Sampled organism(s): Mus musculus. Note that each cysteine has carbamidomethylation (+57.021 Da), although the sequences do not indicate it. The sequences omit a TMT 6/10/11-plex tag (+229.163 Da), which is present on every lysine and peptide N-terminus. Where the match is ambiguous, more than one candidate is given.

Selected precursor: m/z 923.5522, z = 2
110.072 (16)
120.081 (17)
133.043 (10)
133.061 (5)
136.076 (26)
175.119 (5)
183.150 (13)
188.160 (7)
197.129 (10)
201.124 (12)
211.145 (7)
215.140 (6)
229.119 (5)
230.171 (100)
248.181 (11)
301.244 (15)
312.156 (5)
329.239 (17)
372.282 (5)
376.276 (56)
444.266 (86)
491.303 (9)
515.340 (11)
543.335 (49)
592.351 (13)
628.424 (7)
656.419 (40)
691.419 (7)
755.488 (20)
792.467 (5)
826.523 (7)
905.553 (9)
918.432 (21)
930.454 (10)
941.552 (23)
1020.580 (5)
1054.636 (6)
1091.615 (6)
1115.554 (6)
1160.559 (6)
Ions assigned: 376.276 y1, 491.303 y2, 592.351 y3, 691.419 y4, 792.467 y5, 905.553 y6, 1020.580 y7, 1091.615 y8, 329.239 b1, 444.266 b2, 543.335 b3, 656.419 b4, 755.488 b5, 826.523 b6, 941.552 b7, 1054.636 b8, 301.244 a1, 515.340 a3, 628.424 a4, 197.129 internal LT-H2O, 201.124 internal TV, 215.140 internal LT, 229.119 internal N(deam)L, 230.171 intact tag
Ranking:
* VDVIVAN(deam)LTVTDK (confident, 99%)
PTMs: deamidation on N7
Chemical formula: C77[13C]8H146N16[15N]2O26
Theoretical neutral mass: 1845.0865 Da
Mass error: +1.8 ppm
Share of listed intensity explained: 75%
Bond coverage: 12 of 12
Protein's organism: Mus musculus
Measured neutral mass: 1845.090 Da